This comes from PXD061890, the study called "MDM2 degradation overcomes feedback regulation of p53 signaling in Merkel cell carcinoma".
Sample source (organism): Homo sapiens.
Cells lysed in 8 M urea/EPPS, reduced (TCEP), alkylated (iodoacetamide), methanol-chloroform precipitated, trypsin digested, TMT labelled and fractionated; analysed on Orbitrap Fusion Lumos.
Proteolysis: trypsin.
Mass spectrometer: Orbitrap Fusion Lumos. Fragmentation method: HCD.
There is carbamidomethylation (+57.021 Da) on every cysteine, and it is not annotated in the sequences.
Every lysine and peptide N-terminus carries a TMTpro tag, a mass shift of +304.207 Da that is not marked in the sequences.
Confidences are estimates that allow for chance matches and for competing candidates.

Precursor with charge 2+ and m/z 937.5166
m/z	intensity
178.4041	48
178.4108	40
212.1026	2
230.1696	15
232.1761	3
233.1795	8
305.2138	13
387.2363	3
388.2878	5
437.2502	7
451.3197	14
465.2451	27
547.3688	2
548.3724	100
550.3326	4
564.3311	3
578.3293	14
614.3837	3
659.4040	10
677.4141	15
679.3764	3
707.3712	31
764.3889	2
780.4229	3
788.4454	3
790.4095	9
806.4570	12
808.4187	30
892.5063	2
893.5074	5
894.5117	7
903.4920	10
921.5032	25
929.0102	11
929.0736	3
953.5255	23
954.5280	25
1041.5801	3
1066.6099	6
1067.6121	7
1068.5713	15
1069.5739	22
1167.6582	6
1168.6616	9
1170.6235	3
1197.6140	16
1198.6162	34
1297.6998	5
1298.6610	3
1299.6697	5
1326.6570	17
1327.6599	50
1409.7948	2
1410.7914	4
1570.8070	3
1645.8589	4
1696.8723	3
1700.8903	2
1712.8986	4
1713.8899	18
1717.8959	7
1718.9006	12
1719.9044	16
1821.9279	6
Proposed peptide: CLETIFEEPK - 0.99
Modified residues: only the fixed ones
Precursor mass error: +1.8 ppm
Backbone bonds with an ion: 9 of 9
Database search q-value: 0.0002
Protein: Protein PRR14L (PRR14L, Q5THK1)
Protein positions: 2061-2070
Protein's organism: Homo sapiens
Measured neutral mass: 1873.019 Da
Stretches of unproven order: none
Peaks accounted for: tag ion at 305.2138, a1 at 437.2502, y1 at 451.3197, b1 at 465.2451, y2 at 548.3724, a2 at 550.3326, b2 at 578.3293, y3-H2O at 659.4040, y3 at 677.4141, a3 at 679.3764, b3 at 707.3712, a4 at 780.4229, y4-H2O at 788.4454, b4-H2O at 790.4095, y4 at 806.4570, b4 at 808.4187, a5 at 893.5074, b5-H2O at 903.4920, b5 at 921.5032, y5 at 953.5255, y5+i at 954.5280, y6 at 1066.6099, y6+i at 1067.6121, b6 at 1068.5713, y7 at 1167.6582, b7 at 1197.6140, a8 at 1298.6610, b8 at 1326.6570, y9 at 1409.7948, y9+i at 1410.7914